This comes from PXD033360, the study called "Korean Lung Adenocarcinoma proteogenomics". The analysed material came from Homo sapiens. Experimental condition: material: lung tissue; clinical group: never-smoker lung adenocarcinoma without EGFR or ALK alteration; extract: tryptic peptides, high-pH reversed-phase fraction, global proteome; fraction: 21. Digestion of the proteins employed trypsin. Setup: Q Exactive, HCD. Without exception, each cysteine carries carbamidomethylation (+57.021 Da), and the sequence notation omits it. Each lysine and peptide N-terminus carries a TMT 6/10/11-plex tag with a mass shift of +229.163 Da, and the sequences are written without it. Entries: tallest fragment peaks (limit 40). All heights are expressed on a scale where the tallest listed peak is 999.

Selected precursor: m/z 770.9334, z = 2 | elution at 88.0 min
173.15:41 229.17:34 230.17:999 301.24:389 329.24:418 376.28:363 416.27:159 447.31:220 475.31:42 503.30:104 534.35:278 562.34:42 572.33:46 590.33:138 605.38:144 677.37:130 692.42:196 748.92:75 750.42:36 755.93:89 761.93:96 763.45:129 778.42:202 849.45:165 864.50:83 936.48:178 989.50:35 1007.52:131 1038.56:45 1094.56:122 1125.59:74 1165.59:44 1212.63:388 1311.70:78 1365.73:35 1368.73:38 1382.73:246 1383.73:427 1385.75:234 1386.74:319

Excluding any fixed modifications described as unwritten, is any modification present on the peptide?
No, none to report.

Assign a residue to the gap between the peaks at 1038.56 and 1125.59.
The gap equals 87.03 and corresponds to serine (S), which has a residue mass of 87.03.

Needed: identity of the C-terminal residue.
Lysine, K.

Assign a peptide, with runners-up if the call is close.
VSSSSTASASAK, probability 99%

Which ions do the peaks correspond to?
intact tag = 230.17 | a(1) = 301.24 | b(1) = 329.24 | y(1) = 376.28 | b(2) = 416.27 | y(2) = 447.31 | a(3) = 475.31 | b(3) = 503.30 | y(3) = 534.35 | a(4) = 562.34 | b(4)-H2O = 572.33 | b(4) = 590.33 | y(4) = 605.38 | b(5) = 677.37 | y(5) = 692.42 | a(6) = 750.42 | parent-H2O++ = 761.93 | y(6) = 763.45 | b(6) = 778.42 | b(7) = 849.45 | y(7) = 864.50 | b(8) = 936.48 | b(9)-H2O = 989.50 | b(9) = 1007.52 | y(9) = 1038.56 | b(10) = 1094.56 | y(10) = 1125.59 | b(11) = 1165.59 | y(11) = 1212.63

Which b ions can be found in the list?
b1, b2, b3, b4, b5, b6, b7, b8, b9, b10 and b11.

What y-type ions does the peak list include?
y1, y2, y3, y4, y5, y6, y7, y9, y10 and y11.

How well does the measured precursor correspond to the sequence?
Since the calculated m/z is 770.9328, the error works out to +0.8 ppm.

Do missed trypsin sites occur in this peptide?
None.